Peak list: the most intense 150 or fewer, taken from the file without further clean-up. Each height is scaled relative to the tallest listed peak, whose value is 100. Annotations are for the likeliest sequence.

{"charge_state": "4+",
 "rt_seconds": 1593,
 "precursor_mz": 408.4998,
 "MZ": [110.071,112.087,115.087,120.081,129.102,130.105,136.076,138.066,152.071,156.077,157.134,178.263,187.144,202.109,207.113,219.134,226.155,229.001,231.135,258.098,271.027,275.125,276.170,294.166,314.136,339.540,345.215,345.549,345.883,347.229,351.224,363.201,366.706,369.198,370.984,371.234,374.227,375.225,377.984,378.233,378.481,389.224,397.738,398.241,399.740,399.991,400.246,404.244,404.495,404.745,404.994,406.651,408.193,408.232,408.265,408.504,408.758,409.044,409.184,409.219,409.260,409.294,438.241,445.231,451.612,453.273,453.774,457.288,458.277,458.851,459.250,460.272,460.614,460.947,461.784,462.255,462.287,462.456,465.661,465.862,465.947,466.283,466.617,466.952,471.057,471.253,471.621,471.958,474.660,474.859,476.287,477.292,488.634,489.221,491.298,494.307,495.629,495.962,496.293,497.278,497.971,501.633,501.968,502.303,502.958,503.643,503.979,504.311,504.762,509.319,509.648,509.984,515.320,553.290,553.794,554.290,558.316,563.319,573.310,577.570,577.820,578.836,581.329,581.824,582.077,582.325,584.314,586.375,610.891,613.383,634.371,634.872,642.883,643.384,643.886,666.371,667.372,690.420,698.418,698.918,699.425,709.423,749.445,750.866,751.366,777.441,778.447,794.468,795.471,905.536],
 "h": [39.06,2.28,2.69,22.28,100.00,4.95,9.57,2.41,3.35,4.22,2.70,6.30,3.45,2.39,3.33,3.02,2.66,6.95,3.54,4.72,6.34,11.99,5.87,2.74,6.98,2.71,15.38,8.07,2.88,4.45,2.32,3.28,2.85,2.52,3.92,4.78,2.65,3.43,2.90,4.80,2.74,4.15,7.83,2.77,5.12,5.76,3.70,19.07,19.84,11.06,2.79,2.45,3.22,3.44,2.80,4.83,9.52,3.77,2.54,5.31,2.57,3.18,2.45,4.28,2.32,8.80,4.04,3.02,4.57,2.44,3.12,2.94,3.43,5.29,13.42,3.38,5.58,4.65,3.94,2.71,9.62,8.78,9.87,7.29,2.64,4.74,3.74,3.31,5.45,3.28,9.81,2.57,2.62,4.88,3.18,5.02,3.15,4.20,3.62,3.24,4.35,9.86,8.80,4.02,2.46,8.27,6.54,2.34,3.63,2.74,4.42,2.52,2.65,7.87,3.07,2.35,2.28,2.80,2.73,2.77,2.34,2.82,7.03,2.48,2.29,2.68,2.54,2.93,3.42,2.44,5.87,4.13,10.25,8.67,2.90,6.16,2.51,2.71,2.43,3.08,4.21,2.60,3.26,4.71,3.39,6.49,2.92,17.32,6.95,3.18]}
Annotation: 219.134 (y2 +LS), 347.229 (y3 +K), 581.329 (y5 +SF), 709.423 (y6 +K), 501.633 (y12+++), 129.102 (b2++ +KK), 794.468 (b6), 397.738 (b6++), 461.784 (b7++ +K), 642.883 (b10++ +KSF), 471.621 (b11+++ +K), 509.319 (b12+++ +L), 476.287 (y4-H2O), 563.319 (y5-H2O), 777.441 (b6-NH3), 389.224 (b6-NH3++), 905.536 (b7-NH3), 453.273 (b7-NH3++), 634.371 (b10-NH3++), 698.418 (b11-NH3++), 404.244 (prec-NH3++++), 276.170 (internal FK), 363.201 (internal SFK), 491.298 (internal SFKK), 112.087 (R-NH3 immonium), 120.081 (F immonium), 398.241 (b6++ 13C), 404.495 (prec-NH3++++ 13C), 404.745 (prec-NH3++++ 13C2), 404.994 (prec-NH3++++ 13C3), 453.774 (b7-NH3++ 13C), 462.287 (b7++ 13C), 471.958 (b11+++ 13C), 477.292 (y4-H2O 13C), 501.968 (y12+++ 13C), 502.303 (y12+++ 13C2), 634.872 (b10-NH3++ 13C), 643.384 (b10++ 13C), 643.886 (b10++ 13C2), 698.918 (b11-NH3++ 13C), 699.425 (b11-NH3++ 13C2), 778.447 (b6-NH3 13C), 795.471 (b6 13C)
Hits:
1. KKRFSFKKSFKLS [99%]
Modifications: none; Chemical formula: C78H127N21O17; Bond coverage: 8 of 12; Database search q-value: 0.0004; Source protein: Myristoylated alanine-rich C-kinase substrate (MARCKS, P29966); Residues: 155-167; Protein's organism: Homo sapiens; Order not shown by the fragments: R3-F6, S9-F10

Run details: The biological material was derived from Homo sapiens. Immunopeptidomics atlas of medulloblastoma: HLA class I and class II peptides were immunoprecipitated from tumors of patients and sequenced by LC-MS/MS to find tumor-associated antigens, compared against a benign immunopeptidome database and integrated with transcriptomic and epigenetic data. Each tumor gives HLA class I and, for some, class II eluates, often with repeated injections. Protease: none. Setup: Orbitrap Fusion Lumos, HCD.